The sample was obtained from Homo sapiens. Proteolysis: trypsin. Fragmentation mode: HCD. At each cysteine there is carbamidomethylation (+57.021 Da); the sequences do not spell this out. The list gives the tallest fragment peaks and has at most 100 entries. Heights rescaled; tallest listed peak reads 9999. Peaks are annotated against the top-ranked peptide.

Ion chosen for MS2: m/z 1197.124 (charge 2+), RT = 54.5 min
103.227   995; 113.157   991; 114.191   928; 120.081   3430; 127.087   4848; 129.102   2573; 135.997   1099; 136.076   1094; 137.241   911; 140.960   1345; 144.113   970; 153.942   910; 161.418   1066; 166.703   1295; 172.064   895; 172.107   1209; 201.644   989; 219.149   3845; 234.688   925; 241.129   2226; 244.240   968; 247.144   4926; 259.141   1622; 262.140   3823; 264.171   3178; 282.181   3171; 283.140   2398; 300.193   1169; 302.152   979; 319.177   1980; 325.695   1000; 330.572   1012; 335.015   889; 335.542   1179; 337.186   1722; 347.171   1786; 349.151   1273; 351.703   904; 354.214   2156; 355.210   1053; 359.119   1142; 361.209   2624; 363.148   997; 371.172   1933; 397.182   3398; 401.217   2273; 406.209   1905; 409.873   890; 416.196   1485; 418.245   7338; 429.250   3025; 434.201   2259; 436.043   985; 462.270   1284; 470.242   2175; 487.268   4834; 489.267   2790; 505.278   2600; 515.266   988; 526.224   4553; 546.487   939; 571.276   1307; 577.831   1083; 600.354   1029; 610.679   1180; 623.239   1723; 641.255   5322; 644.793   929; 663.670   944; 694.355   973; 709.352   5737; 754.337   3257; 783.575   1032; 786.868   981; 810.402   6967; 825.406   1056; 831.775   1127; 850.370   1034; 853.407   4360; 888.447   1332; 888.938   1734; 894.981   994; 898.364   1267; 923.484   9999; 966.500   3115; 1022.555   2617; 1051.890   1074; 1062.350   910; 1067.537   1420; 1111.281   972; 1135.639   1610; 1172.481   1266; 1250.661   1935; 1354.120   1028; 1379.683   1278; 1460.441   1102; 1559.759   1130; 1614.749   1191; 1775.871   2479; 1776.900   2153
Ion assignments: {"y2+": 262.140, "y3+": 361.209, "y4+": 489.267, "y6+": 709.352, "y7+": 810.402, "y8+": 923.484, "y9+": 1022.555, "y10+": 1135.639, "y11+": 1250.661, "y16+": 1775.871, "y16++": 888.447, "b3+": 418.245, "b4+": 505.278, "y1-H2O+": 129.102, "b3-NH3+": 401.217, "b4-H2O+": 487.268, "b5-H2O+": 600.354, "int(PGQ)": 283.140, "int(GYQ)": 349.151, "int(NED)": 359.119, "int(PGQN)": 397.182, "int(PGQNE)": 526.224, "int(PGQNED)": 641.255, "imm F": 120.081, "imm Y": 136.076}
Best candidate: [+43.0058]-VFKSLPGQNEDLVLTGYQVDK (0.55); VFK[+43.0058]SLPGQNEDLVLTGYQVDK (0.45)
Measured neutral mass: 2392.233 Da